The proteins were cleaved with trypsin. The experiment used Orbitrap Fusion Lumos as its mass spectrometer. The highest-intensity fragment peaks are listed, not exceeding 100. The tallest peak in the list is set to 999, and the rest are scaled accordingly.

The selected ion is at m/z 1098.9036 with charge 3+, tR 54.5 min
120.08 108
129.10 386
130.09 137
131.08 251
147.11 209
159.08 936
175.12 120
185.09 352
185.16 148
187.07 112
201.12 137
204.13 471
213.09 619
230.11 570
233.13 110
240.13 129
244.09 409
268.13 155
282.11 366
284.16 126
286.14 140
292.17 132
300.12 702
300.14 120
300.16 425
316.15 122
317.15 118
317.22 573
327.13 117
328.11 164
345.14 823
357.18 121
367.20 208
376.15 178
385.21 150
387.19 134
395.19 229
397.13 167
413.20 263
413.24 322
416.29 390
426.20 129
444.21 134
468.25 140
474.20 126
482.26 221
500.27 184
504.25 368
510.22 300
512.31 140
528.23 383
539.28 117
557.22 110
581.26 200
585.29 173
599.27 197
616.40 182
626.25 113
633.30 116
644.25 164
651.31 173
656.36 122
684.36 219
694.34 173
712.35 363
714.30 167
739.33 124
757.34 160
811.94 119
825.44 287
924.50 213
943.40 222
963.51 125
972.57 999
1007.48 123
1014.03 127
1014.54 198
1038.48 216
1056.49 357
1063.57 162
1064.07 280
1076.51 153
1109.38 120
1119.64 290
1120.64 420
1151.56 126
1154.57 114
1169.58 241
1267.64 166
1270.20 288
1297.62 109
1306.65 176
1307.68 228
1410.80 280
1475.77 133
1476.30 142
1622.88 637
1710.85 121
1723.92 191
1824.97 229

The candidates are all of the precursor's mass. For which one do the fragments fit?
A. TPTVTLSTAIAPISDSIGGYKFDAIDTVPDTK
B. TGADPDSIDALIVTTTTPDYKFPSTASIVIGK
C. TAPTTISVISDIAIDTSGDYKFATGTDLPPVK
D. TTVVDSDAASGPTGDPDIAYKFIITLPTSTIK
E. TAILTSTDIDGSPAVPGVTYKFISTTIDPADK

Answer: B, TGADPDSIDALIVTTTTPDYKFPSTASIVIGK. Match counts for b and y ions: 3 for A, 25 for B, 1 for C, 1 for D and 1 for E.

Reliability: high, 99%
Labelled peaks: 120.08 [immonium F] | 129.10 [y1-H2O] | 130.09 [y1-NH3] | 131.08 [a2] | 147.11 [y1] | 159.08 [b2] | 185.09 [int PS] | 187.07 [int AD] | 201.12 [int SI] | 204.13 [y2] | 213.09 [int DP] | 230.11 [b3] | 244.09 [int GAD] | 268.13 [int PST-H2O] | 282.11 [int PDS-H2O] | 286.14 [int PST] | 292.17 [int YK] | 300.12 [int PDS] | 300.16 [int IDA] | 316.15 [int DSI] | 317.15 [a4] | 317.22 [y3] | 327.13 [b4-H2O] | 328.11 [int DPD] | 345.14 [b4] | 357.18 [int PSTA] | 376.15 [int PDY] | 387.19 [int SIDA] | 413.20 [int PDSI] | 413.24 [int IDAL] | 416.29 [y4] | 444.21 [int PSTAS] | 504.25 [int PDYK] | 528.23 [int PDSID] | 557.22 [b6] | 599.27 [int PDSIDA] | 616.40 [y6] | 626.25 [b7-H2O] | 644.25 [b7] | 651.31 [int PDYKF] | 739.33 [b8-H2O] | 757.34 [b8] | 811.94 [y15^2] | 943.40 [b10] | 963.51 [y18^2] | 972.57 [y10] | 1014.03 [y19^2] | 1014.54 [y19^2 13C] | 1038.48 [b11-H2O] | 1056.49 [b11] | 1063.57 [y20^2] | 1064.07 [y20^2 13C] | 1119.64 [y11] | 1151.56 [b12-H2O] | 1169.58 [b12] | 1410.80 [y13] | 1475.77 [y28^2] | 1622.88 [y15] | 1723.92 [y16] | 1824.97 [y17]